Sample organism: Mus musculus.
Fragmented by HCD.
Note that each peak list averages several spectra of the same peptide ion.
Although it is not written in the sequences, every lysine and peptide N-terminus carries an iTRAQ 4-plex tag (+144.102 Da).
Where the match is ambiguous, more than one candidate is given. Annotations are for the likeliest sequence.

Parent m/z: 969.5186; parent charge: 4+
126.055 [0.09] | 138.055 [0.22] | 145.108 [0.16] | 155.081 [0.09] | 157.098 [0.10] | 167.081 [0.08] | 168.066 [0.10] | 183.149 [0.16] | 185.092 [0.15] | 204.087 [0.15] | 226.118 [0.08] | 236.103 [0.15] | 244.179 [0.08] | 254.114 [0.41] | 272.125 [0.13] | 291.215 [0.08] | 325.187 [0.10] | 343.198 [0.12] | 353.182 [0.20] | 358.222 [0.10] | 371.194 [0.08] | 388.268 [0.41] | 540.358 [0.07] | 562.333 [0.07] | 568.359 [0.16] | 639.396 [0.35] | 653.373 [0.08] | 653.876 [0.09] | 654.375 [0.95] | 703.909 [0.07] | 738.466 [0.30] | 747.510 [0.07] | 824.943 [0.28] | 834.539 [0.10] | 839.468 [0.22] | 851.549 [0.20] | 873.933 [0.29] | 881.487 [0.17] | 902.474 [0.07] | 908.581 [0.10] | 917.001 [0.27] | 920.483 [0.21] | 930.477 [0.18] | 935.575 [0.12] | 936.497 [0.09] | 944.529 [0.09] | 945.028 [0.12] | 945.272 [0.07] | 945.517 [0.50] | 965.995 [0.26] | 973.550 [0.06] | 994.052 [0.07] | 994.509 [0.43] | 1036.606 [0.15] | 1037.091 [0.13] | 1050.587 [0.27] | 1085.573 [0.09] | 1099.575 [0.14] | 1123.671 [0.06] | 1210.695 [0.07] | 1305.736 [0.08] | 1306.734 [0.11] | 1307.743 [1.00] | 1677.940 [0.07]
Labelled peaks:
291.215  y1
388.268  y2
834.539  y5
935.575  y6
1123.671  y8
562.333  y8^2
1210.695  y9
1307.743  y10
654.375  y10^2
703.909  y11^2
1677.940  y14
839.468  y14^2
944.529  y16^2
244.179  b1
358.222  b3
568.359  b5
639.396  b6
738.466  b7
851.549  b8
908.581  b9
873.933  b16^2
930.477  b17^2
965.995  b18^2
994.509  b19^2
1099.575  b21^2
824.943  b16-H3PO4^2
881.487  b17-H3PO4^2
917.001  b18-H3PO4^2
945.517  b19-H3PO4^2
994.052  b20-H3PO4^2
1050.587  b21-H3PO4^2
540.358  a5
945.028  p-H3PO4^4
155.081  int. GP
157.098  int. PS-CO
167.081  int. PS-H2O
185.092  int. PS
226.118  int. AGP
254.114  int. PSS-H2O
272.125  int. PSS
325.187  int. GGPL
371.194  int. PSSV
145.108  intact tag
945.272  p-H3PO4^4 isotope
Candidates, best first:
- VGGPLAVLGPS[Phospho]RSSEDLAGPLPSSVPSSTTSSKPK | toss-up
- VGGPLAVLGPSRSS[Phospho]EDLAGPLPSSVPSSTTSSKPK | long shot
- VGGPLAVLGPSRS[Phospho]SEDLAGPLPSSVPSSTTSSKPK | long shot
Protein match: SH2B adapter protein 1 (Sh2b1, Q91ZM2)